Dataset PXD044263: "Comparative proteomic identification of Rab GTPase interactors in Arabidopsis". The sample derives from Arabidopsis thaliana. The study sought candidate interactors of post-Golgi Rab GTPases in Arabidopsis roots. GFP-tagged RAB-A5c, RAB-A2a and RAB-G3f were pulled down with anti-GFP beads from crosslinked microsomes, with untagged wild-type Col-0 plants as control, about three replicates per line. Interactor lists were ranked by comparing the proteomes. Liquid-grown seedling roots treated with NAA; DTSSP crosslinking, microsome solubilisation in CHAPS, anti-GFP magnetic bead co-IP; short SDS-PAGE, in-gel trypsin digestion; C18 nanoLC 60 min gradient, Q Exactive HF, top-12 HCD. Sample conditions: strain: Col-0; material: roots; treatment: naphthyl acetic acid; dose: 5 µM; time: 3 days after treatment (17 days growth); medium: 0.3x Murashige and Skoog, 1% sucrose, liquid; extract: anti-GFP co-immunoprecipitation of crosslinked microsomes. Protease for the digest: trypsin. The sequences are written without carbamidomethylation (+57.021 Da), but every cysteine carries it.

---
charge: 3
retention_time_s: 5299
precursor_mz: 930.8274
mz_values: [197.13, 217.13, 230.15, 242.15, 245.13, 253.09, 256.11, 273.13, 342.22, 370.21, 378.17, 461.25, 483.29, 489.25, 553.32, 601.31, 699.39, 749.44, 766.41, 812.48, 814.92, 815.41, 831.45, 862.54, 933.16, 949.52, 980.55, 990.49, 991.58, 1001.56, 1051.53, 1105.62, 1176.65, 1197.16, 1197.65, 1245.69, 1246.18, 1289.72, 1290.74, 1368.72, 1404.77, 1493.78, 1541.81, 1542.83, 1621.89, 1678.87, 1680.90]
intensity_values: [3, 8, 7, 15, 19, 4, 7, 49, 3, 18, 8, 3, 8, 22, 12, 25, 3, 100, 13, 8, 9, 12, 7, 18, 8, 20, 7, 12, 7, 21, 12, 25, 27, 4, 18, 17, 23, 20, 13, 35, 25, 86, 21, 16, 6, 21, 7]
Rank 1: NWPPFFPLIHHDIANEIPVHLQR (very strong)
Modified residues: none; Intensity explained: 55%; Bond coverage: 12 of 22; Residues whose order the peaks leave open: N1-W2, P4-F6, P7-I9, E16-I17, P18-V19, H20-R23
Annotation:
197.13: int(PV)
217.13: int(PF-CO)
242.15: int(LQ)
245.13: int(PF)
253.09: int(HD)
273.13: a(2)
489.25: int(PPFF)
553.32: y(4)
749.44: y(6)
991.58: y(8)
1001.56: y(17)++
1105.62: y(9)
1176.65: y(10)
1197.16: y(20)++
1245.69: y(21)++
1289.72: y(11)
1368.72: b(11)-H2O
1404.77: y(12)
1541.81: y(13)
1678.87: y(14)